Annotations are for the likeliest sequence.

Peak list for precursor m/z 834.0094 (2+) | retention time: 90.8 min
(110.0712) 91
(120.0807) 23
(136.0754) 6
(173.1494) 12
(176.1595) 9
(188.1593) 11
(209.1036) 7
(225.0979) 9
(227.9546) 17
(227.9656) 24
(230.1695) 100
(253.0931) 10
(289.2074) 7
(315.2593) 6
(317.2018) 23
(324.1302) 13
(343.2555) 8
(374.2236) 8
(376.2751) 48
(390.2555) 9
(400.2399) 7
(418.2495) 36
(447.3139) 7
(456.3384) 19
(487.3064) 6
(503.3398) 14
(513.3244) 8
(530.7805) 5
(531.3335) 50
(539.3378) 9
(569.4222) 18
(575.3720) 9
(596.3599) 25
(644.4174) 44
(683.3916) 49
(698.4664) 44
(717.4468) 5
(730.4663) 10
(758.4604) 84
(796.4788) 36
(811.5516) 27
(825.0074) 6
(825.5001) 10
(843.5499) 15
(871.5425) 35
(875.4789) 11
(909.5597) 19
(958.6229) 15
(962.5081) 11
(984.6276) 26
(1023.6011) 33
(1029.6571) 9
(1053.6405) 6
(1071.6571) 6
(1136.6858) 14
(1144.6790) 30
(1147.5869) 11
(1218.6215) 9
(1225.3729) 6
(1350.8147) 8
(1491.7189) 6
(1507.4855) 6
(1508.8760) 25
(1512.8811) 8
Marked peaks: 376.28 y1, 539.34 y2, 596.36 y3, 683.39 y4, 796.48 y5, 909.56 y6, 1023.60 y7, 1136.69 y8, 1350.81 y10, 317.20 b1, 418.25 b2, 531.33 b3, 644.42 b4, 758.46 b5, 871.54 b6, 984.63 b7, 1071.66 b8, 400.24 b2-18, 513.32 b3-18, 1053.64 b8-18, 289.21 a1, 390.26 a2, 503.34 a3, 730.47 a5, 843.55 a6, 825.01 prec-18(2+), 825.50 prec-17(2+), 136.08 imm. Y, 230.17 cleaved tag
Peptide call: [TMT6plex]-STLLNILSGYK[TMT6plex]
Match confidence: 0.99
Modifications: a TMT 6/10/11-plex tag on the N-terminus and a TMT 6/10/11-plex tag on K11; Elemental formula: C71[13C]8H133N15[15N]2O21; Theoretical neutral mass: 1666.0071 Da; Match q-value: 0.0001

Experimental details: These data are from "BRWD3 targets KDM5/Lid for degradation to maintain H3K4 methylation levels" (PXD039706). Species sampled: Drosophila melanogaster. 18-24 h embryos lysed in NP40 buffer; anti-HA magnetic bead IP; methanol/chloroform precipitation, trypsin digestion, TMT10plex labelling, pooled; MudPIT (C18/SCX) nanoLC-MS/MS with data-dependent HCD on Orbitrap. Sample conditions: material: embryos; time: 18-24 h after egg laying; extract: anti-HA immunoprecipitation; mixed conditions: BRWD3-HA IP and Oregon-R control IP, 3 replicates each. Proteins were proteolysed with trypsin. Note that the data were acquired on Orbitrap Fusion with HCD fragmentation.